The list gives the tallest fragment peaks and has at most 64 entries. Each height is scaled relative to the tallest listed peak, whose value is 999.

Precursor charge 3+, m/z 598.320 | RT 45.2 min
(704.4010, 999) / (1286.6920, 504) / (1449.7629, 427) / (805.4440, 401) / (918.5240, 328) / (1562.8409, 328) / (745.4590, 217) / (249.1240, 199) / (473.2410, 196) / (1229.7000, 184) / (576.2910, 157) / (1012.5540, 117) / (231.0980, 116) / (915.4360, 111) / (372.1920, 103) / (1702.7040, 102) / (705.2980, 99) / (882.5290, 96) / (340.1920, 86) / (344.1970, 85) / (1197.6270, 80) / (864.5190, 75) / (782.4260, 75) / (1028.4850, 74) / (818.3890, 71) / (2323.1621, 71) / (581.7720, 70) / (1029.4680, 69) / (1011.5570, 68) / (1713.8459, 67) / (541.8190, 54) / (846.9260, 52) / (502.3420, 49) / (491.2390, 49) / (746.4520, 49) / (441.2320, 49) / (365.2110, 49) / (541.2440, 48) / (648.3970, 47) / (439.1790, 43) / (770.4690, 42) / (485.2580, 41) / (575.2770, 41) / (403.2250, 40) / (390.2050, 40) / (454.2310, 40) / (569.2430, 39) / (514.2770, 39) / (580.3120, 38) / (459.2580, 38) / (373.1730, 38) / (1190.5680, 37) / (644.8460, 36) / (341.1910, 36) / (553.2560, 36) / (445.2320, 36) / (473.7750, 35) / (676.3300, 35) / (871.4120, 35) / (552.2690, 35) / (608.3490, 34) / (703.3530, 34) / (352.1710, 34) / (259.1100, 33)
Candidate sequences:
1. TEIYGFAEHPFQLIK (90%)
Mods: none
Molecular formula: C86H125N19O23
Calculated mass: 1791.9196 Da
Bonds covered: 7 of 14
Precursor neutral mass: 1791.938 Da
Annotation:
  1286.69 y(11)
  1449.76 y(12)
  1562.84 y(13)
  745.46 y(6)
  231.10 b(2)
  882.53 y(7)
  1011.56 y(8)
  648.40 y(5)

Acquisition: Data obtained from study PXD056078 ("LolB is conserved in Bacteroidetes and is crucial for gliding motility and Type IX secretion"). The sample was prepared from Flavobacterium johnsoniae. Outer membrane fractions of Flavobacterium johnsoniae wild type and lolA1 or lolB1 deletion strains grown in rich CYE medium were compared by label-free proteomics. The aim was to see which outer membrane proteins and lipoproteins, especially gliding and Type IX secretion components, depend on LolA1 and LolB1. Protease for the digest: trypsin. MS/MS acquired on timsTOF Pro.